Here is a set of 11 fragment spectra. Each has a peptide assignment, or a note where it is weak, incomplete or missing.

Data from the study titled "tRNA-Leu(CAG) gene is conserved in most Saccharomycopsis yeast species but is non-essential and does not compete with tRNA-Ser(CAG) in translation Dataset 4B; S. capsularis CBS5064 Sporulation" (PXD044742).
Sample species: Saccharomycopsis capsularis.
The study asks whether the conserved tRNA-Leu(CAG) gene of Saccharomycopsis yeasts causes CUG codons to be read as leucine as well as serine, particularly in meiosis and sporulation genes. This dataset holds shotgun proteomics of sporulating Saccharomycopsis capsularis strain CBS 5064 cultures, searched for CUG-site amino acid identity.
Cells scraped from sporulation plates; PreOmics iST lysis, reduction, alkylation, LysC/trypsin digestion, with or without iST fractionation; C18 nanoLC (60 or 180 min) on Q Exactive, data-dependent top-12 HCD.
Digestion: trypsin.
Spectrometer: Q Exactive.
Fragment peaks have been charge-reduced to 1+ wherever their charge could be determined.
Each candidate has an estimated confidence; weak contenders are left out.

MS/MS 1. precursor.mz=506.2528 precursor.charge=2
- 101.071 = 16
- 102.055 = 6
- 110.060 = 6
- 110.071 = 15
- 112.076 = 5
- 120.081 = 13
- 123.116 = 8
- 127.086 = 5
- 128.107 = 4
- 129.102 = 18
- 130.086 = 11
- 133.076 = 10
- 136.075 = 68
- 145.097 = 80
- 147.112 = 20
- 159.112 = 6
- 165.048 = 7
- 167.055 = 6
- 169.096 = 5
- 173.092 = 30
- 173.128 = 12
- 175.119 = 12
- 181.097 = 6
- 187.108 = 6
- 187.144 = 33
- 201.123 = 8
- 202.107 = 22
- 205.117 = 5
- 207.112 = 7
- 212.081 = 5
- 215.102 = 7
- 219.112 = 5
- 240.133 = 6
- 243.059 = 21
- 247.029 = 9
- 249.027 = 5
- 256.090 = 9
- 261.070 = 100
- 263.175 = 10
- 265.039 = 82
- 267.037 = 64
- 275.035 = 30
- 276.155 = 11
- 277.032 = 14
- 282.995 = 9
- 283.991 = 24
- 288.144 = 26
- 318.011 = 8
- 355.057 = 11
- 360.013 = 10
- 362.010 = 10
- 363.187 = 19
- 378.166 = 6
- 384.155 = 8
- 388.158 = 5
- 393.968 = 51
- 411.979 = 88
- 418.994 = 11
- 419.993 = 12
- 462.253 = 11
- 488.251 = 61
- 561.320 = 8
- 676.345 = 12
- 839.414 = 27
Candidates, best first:
#1 TAYDVVSEK | 0.98
Theoretical neutral mass: 1010.4920 Da | Mass error: -1.0 ppm | Termini: one end was not made by the enzyme
Marked peaks:
m/z 102.06: immonium E
m/z 129.10: y1-H2O
m/z 130.09: y1-NH3
m/z 136.08: immonium Y
m/z 145.10: a2
m/z 147.11: y1
m/z 173.09: b2
m/z 276.16: y2
m/z 363.19: y3
m/z 378.17: internal-YDV
m/z 462.25: y4
m/z 561.32: y5
m/z 676.35: y6
m/z 839.41: y7

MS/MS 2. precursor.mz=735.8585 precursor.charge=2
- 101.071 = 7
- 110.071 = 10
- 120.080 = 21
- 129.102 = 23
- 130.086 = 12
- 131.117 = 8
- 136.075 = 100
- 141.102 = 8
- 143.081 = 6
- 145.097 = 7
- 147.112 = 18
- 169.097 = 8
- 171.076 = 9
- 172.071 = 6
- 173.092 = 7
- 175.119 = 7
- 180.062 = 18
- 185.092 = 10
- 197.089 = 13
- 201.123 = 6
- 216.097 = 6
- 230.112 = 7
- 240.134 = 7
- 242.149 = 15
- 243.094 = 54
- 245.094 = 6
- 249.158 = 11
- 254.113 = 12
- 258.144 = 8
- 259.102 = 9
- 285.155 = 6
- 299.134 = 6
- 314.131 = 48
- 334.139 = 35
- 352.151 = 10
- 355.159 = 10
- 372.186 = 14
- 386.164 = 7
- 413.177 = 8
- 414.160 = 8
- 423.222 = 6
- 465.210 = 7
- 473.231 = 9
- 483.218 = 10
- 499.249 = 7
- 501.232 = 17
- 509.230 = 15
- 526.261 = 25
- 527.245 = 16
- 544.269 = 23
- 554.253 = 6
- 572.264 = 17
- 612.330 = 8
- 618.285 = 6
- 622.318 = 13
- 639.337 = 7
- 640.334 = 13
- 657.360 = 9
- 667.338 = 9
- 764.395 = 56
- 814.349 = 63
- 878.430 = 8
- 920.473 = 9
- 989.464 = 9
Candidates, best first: unassigned

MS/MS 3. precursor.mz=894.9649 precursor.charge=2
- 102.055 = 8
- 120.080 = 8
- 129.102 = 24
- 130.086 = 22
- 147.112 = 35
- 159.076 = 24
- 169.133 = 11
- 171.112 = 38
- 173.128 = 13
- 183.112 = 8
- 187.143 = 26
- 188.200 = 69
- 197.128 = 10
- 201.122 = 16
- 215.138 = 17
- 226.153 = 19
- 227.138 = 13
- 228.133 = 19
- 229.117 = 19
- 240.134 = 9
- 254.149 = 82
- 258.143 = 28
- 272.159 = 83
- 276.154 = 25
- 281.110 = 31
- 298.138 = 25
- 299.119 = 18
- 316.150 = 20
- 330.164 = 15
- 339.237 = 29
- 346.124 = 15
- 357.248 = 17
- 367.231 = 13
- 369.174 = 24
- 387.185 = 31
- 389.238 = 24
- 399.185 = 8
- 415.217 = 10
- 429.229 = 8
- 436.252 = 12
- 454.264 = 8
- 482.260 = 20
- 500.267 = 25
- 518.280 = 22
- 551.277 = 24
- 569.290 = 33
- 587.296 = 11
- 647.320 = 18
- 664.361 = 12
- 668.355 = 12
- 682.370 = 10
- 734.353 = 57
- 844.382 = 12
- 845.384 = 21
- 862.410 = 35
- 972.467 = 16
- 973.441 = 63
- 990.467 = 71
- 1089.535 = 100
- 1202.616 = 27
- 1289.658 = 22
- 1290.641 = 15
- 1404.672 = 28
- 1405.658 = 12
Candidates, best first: unidentified

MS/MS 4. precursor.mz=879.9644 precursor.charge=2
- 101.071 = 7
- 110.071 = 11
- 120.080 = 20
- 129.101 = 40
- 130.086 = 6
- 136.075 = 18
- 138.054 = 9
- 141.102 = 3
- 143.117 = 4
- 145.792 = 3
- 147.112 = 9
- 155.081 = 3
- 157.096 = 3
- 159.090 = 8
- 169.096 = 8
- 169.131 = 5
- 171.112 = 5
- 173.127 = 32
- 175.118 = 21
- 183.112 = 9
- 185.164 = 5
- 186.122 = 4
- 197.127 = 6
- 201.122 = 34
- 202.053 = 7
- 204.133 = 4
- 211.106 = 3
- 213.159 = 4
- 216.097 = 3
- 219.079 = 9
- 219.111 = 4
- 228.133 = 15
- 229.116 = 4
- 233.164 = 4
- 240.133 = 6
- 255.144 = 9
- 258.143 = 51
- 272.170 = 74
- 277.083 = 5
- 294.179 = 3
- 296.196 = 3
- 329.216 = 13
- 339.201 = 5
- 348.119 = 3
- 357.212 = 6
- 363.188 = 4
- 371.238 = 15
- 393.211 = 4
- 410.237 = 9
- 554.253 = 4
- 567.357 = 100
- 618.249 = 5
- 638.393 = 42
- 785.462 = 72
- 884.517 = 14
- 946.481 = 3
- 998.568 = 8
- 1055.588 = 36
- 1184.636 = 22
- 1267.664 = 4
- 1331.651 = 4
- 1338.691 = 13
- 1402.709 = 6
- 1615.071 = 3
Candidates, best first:
#1 SLGVAM[+15.9949]EGNVFAPVVPR | 0.99
Theoretical neutral mass: 1757.9134 Da | Mass error: +0.5 ppm | Termini: one end was not made by the enzyme
Marked peaks:
m/z 120.08: immonium F
m/z 129.10: internal-GV-CO
m/z 141.10: internal-AP-CO
m/z 143.12: internal-LG-CO
m/z 157.10: internal-GV
m/z 169.10: internal-AP
m/z 169.13: internal-PV-CO
m/z 171.11: internal-LG
m/z 173.13: a2
m/z 175.12: y1
m/z 183.11: b2-H2O
m/z 197.13: internal-PV
m/z 201.12: b2
m/z 219.08: internal-AM[+15.9949]
m/z 219.11: internal-FA
m/z 228.13: internal-GVA
m/z 240.13: b3-H2O
m/z 255.14: y2-NH3
m/z 258.14: b3
m/z 272.17: y2
m/z 277.08: internal-M[+15.9949]E
m/z 296.20: internal-PVV
m/z 329.22: a4
m/z 339.20: b4-H2O
m/z 348.12: internal-AM[+15.9949]E
m/z 357.21: b4
m/z 371.24: y3
m/z 410.24: b5-H2O
m/z 567.36: y5
m/z 638.39: y6
m/z 785.46: y7
m/z 998.57: y9
m/z 1055.59: y10
m/z 1184.64: y11
m/z 1267.66: y12-CH4SO
m/z 1402.71: y13

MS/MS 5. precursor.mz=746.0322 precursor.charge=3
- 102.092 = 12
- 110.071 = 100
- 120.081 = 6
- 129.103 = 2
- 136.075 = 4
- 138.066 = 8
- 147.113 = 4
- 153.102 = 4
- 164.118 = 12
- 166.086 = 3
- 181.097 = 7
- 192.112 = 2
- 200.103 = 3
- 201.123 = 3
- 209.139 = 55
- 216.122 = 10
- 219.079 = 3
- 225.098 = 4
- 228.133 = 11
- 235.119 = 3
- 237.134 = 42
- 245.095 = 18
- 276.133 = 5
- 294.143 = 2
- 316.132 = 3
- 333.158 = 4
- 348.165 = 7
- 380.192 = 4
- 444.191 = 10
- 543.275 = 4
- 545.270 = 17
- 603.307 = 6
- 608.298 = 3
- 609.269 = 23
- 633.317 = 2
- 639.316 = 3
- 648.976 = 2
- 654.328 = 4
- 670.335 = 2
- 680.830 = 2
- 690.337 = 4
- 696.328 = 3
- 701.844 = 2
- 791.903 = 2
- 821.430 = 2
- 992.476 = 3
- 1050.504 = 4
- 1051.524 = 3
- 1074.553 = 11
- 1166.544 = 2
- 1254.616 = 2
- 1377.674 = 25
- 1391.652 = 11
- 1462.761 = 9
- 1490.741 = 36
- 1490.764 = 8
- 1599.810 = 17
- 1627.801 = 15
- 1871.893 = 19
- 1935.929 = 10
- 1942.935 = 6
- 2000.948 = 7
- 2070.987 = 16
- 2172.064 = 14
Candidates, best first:
#1 HVEELIDRSPSNLHPM[+15.9949]AQF | 0.60
#2 HVEELIDRSPSNLHP[+15.9949]MAQF | 0.25
#3 something else | 0.15
Positional isomers that this scan does not fully resolve.
Marked peaks (top candidate):
m/z 110.07: immonium H
m/z 120.08: immonium F
m/z 166.09: y1
m/z 200.10: internal-AQ
m/z 209.14: a2
m/z 219.08: internal-M[+15.9949]A
m/z 228.13: internal-NL
m/z 235.12: internal-HP
m/z 237.13: b2
m/z 245.10: internal-PM[+15.9949]
m/z 276.13: y2-H2O
m/z 294.14: y2
m/z 316.13: internal-PM[+15.9949]A
m/z 348.17: b3-H2O
m/z 444.19: internal-PM[+15.9949]AQ
m/z 545.27: y5-CH4SO
m/z 608.30: b5
m/z 609.27: y5
m/z 680.83: b12-NH3^2
m/z 1377.67: b12
m/z 1462.76: a13
m/z 1490.76: b13
m/z 1599.81: a14
m/z 1627.80: b14
m/z 1871.89: b16
m/z 1942.94: b17
m/z 2070.99: b18

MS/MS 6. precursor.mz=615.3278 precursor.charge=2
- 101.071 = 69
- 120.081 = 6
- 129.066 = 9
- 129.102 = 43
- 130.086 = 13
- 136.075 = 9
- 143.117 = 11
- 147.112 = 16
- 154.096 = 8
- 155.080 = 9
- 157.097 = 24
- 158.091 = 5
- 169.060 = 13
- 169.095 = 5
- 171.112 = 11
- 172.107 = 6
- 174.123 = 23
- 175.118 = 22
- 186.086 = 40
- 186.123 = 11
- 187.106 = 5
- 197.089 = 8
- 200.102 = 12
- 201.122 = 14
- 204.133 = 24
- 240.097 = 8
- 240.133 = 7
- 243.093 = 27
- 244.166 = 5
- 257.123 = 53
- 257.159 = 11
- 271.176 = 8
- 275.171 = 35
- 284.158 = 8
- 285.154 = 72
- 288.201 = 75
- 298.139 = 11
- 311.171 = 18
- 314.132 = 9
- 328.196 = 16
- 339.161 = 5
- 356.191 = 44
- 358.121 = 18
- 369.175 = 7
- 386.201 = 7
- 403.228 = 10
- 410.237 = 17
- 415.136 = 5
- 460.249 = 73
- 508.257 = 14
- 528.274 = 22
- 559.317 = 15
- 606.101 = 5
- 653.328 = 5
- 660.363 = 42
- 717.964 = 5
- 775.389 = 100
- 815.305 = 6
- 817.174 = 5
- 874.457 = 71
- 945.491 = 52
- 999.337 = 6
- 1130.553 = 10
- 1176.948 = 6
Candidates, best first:
#1 VGQAVDTVGQAGK | 0.99
Theoretical neutral mass: 1228.6412 Da | Mass error: -0.1 ppm
Marked peaks:
m/z 101.07: immonium Q
m/z 129.07: internal-AG
m/z 129.10: a2
m/z 130.09: y1-NH3
m/z 143.12: internal-AV-CO
m/z 147.11: y1
m/z 157.10: b2
m/z 158.09: internal-GQ-CO
m/z 171.11: internal-AV
m/z 172.11: internal-QA-CO
m/z 186.09: internal-GQ
m/z 186.12: y2-H2O
m/z 187.11: y2-NH3
m/z 200.10: internal-QA
m/z 201.12: internal-TV
m/z 204.13: y2
m/z 257.12: internal-GQA
m/z 257.16: a3
m/z 275.17: y3
m/z 285.15: b3
m/z 328.20: a4
m/z 339.16: b4-NH3
m/z 356.19: b4
m/z 386.20: y4-NH3
m/z 403.23: y4
m/z 460.25: y5
m/z 528.27: y11-H2O^2
m/z 559.32: y6
m/z 653.33: b7-H2O
m/z 660.36: y7
m/z 775.39: y8
m/z 874.46: y9
m/z 945.49: y10

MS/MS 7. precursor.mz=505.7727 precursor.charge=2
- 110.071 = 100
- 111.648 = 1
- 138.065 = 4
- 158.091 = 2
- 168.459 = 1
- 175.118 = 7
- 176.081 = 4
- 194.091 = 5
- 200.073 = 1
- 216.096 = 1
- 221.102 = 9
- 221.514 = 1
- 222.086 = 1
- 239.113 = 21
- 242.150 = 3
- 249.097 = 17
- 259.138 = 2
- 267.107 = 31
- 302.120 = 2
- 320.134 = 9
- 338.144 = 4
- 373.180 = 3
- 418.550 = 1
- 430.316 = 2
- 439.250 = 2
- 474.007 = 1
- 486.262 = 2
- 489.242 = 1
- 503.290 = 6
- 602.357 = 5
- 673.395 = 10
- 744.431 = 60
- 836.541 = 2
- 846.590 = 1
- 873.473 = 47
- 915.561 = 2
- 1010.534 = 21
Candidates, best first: no reliable match

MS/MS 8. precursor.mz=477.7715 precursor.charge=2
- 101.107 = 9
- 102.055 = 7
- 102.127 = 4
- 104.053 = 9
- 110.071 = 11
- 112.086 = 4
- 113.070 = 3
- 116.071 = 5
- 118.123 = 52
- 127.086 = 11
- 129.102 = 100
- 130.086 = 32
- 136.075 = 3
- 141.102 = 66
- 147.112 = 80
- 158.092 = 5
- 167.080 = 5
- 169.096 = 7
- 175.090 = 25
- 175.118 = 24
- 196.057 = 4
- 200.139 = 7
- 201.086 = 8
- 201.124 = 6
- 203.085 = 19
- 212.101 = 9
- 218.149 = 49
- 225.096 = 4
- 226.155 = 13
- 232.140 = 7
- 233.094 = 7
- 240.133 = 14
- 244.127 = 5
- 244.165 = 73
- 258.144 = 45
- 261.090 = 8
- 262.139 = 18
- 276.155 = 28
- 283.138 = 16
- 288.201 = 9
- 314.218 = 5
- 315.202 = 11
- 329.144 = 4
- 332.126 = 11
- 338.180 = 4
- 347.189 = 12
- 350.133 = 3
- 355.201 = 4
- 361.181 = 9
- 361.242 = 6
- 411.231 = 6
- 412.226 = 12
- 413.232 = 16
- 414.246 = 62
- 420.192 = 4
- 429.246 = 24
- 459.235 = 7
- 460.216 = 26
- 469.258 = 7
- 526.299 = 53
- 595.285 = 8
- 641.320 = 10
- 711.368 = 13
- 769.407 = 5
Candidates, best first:
#1 K[+57.0215]KDPNAPK | 0.70
#2 KK[+57.0215]DPNAPK | 0.05
#3 something else | 0.25
Positional isomers that this scan does not fully resolve.
Marked peaks (top candidate):
m/z 101.11: immonium K
m/z 129.10: y1-H2O
m/z 130.09: y1-NH3
m/z 147.11: y1
m/z 226.16: y2-H2O
m/z 244.17: y2
m/z 283.14: internal-PNA
m/z 314.22: b2
m/z 315.20: y3
m/z 347.19: b6-H2O^2
m/z 411.23: b3-H2O
m/z 412.23: b3-NH3
m/z 429.25: b3
m/z 469.26: parent-NH3^2
m/z 526.30: b4
m/z 641.32: y6
m/z 711.37: b6
m/z 769.41: y7

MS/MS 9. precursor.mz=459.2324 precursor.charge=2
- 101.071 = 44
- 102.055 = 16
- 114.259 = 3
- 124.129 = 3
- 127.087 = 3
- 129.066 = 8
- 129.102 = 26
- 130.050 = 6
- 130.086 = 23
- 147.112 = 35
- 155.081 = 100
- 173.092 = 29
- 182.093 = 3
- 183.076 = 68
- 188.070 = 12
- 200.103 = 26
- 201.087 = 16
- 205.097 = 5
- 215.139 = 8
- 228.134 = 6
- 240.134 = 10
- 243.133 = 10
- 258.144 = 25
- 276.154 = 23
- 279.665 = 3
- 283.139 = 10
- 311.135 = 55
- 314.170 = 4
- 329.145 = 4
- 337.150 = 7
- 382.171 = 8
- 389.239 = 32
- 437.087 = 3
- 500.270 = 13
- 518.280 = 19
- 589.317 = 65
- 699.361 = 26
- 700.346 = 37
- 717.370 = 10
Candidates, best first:
#1 EAQAELEK | 0.99
Theoretical neutral mass: 916.4502 Da | Mass error: +0.1 ppm | Termini: one end was not made by the enzyme
Marked peaks:
m/z 101.07: immonium Q
m/z 102.06: a1
m/z 129.10: y1-H2O
m/z 130.09: y1-NH3
m/z 147.11: y1
m/z 173.09: a2
m/z 183.08: b2-H2O
m/z 200.10: internal-AQ
m/z 201.09: b2
m/z 215.14: internal-EL-CO
m/z 243.13: internal-EL
m/z 258.14: y2-H2O
m/z 276.15: y2
m/z 311.14: b3-H2O
m/z 314.17: internal-AEL
m/z 329.15: b3
m/z 382.17: b4-H2O
m/z 389.24: y3
m/z 500.27: y4-H2O
m/z 518.28: y4
m/z 589.32: y5
m/z 699.36: y6-H2O
m/z 700.35: y6-NH3
m/z 717.37: y6

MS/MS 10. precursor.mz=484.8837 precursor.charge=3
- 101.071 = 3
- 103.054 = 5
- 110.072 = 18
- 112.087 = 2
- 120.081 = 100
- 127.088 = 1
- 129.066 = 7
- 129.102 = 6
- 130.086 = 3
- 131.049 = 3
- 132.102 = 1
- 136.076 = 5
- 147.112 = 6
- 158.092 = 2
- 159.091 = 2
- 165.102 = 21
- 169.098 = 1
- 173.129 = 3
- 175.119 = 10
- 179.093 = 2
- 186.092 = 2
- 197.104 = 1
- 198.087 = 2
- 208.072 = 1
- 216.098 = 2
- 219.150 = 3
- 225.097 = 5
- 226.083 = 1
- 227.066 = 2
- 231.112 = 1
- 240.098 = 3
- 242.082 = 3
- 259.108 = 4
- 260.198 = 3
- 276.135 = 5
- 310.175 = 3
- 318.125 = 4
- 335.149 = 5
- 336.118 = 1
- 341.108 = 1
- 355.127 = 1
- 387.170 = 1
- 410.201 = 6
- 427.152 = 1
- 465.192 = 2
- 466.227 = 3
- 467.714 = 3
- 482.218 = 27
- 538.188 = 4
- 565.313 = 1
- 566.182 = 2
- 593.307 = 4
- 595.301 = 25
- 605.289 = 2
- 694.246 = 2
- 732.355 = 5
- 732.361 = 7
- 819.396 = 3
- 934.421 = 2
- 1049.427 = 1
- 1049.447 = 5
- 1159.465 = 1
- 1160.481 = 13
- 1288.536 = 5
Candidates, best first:
#1 FQQDDAH[+15.9949]IFC[+57.0215]R | 0.35
#2 something else | 0.65
Marked peaks:
m/z 101.07: immonium Q
m/z 110.07: immonium H
m/z 112.09: immonium R-NH3
m/z 120.08: immonium F
m/z 158.09: y1-NH3
m/z 175.12: y1
m/z 197.10: internal-AH[+15.9949]-CO
m/z 225.10: internal-AH[+15.9949]
m/z 259.11: b2-NH3
m/z 276.14: b2
m/z 318.13: y2-NH3
m/z 335.15: y2
m/z 387.17: b3-NH3
m/z 410.20: y6^2
m/z 465.19: y3-NH3
m/z 467.71: y7^2
m/z 482.22: y3
m/z 595.30: y4
m/z 819.40: y6
m/z 934.42: y7
m/z 1049.45: y8
m/z 1160.48: y9-NH3
m/z 1288.54: y10-NH3

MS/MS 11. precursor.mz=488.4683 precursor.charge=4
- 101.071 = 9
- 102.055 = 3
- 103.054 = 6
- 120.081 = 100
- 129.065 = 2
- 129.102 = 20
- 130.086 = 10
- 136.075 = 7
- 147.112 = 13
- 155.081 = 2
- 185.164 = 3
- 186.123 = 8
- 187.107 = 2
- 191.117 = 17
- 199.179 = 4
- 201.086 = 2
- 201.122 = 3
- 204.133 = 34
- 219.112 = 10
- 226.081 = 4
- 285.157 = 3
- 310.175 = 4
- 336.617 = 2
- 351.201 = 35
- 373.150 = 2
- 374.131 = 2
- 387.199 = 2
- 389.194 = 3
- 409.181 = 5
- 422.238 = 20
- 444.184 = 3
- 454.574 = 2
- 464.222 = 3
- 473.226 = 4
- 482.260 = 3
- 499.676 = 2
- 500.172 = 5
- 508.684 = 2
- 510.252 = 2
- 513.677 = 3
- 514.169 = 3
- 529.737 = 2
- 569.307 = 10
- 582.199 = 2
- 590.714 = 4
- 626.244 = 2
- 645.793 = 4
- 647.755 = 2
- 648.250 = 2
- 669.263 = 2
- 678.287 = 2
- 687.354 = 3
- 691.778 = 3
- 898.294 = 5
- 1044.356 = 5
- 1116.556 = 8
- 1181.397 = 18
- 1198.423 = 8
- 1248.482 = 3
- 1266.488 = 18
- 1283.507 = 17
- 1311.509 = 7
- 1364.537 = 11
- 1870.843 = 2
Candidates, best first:
#1 QDFAEATNEPGLAFAFGK, carrying a calcium ion in place of two protons (+37.947 Da) at an undetermined site | 0.40
#2 something else | 0.60
Marked peaks:
m/z 101.07: a1
m/z 102.06: immonium E
m/z 120.08: immonium F
m/z 129.10: y1-H2O
m/z 130.09: y1-NH3
m/z 147.11: y1
m/z 155.08: internal-PG
m/z 186.12: y2-H2O
m/z 187.11: y2-NH3
m/z 191.12: internal-FA-CO
m/z 201.09: internal-AE
m/z 204.13: y2
m/z 219.11: internal-FA
m/z 285.16: y5^2
m/z 351.20: y3
m/z 422.24: y4
m/z 569.31: y5
m/z 1044.36: b9
m/z 1181.40: b11-NH3
m/z 1198.42: b11
m/z 1311.51: b12
m/z 1364.54: b13-H2O